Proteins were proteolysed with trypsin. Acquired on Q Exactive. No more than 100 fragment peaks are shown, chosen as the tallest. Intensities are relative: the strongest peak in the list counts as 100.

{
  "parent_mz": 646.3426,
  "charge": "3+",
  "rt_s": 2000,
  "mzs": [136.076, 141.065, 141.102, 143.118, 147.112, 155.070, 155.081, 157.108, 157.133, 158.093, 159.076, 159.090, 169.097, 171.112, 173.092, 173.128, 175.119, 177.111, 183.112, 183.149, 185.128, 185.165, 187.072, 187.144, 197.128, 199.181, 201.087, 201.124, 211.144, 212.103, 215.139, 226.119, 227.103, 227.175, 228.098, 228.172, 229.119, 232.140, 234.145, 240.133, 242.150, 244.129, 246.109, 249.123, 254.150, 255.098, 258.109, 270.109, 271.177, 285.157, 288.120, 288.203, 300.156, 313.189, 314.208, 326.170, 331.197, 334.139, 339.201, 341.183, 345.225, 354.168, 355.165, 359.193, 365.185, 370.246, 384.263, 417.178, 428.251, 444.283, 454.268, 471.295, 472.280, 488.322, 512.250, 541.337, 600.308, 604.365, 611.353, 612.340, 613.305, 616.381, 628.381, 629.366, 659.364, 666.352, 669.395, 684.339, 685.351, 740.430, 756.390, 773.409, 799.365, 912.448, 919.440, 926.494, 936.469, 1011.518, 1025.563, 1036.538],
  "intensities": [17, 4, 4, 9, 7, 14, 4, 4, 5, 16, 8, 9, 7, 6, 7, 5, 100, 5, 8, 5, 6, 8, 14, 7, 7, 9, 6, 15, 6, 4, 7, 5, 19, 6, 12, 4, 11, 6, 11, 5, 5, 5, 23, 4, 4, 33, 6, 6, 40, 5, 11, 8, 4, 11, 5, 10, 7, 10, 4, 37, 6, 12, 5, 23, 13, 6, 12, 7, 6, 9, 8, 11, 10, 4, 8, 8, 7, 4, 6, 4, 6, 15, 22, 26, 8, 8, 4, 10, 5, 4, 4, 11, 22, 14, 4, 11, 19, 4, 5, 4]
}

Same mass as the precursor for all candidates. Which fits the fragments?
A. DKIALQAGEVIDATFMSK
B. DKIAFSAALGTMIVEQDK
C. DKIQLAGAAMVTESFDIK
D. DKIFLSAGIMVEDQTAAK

Final answer: A, DKIALQAGEVIDATFMSK.

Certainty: 99%
Fragment matches:
  799.365 y(7)
  227.103 b(2)-NH3
  912.448 y(8)
  365.185 y(3)
  234.145 y(2)
  926.494 b(9)
  684.339 y(6)
  541.337 b(5)
  512.250 y(4)
  147.112 y(1)
  428.251 b(4)
  613.305 y(5)
  226.119 b(2)-H2O
  1025.563 b(10)
  244.129 b(2)
  740.430 b(7)
  669.395 b(6)
  1011.518 y(9)
  339.201 b(3)-H2O